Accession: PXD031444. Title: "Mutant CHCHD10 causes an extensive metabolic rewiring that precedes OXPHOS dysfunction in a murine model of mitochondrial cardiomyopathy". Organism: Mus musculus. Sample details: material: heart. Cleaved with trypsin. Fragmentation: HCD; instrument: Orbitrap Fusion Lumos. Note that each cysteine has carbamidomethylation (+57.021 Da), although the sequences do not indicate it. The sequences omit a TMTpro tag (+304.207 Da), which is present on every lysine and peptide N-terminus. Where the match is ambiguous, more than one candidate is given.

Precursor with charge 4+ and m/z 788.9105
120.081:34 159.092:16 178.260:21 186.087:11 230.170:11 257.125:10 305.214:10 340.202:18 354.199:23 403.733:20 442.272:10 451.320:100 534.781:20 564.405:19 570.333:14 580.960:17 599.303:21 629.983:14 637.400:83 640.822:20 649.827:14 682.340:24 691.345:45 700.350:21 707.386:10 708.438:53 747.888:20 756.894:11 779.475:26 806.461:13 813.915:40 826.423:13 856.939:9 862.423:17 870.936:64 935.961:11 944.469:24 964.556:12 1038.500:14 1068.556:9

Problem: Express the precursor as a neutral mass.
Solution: 3151.613 Da [(m/z − 1.00728) × 4].

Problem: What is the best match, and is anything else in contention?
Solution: HQHVFDETTLNNFMGLGQAAWK
Match probability: 99%

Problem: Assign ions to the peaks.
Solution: 451.320 = y1 | 637.400 = y2 | 870.936 = b12^2 | 708.438 = y3 | 691.345 = b9-H2O^2 | 813.915 = b11^2 | 120.081 = imm(F) | 779.475 = y4 | 944.469 = b13^2 | 354.199 = b3^2 | 700.350 = b9^2 | 599.303 = b7^2 | 640.822 = b8-H2O^2 | 747.888 = b10-H2O^2 | 534.781 = b6^2 | 403.733 = b4^2 | 862.423 = b12-NH3^2 | 580.960 = b12^3 | 159.092 = imm(W) | 629.983 = b13^3 | 649.827 = b8^2 | 570.333 = b2 | 1038.500 = b15^2 | 806.461 = b4 | 964.556 = y6 | 756.894 = b10^2 | 186.087 = int. GQ | 935.961 = b13-NH3^2 | 707.386 = b3 | 442.272 = b1 | 257.125 = int. GQA | 305.214 = intact tag | 1068.556 = b6

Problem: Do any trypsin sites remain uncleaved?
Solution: No missed sites.

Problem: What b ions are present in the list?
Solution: b1, b2, b3, b4, b6, b7, b8, b9, b10, b11, b12, b13 and b15.

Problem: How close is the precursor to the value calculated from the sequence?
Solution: The deviation from the calculated m/z of 788.9112 is -0.9 ppm.

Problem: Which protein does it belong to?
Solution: Fumarylacetoacetase (Fah, P35505), residues 58 to 79.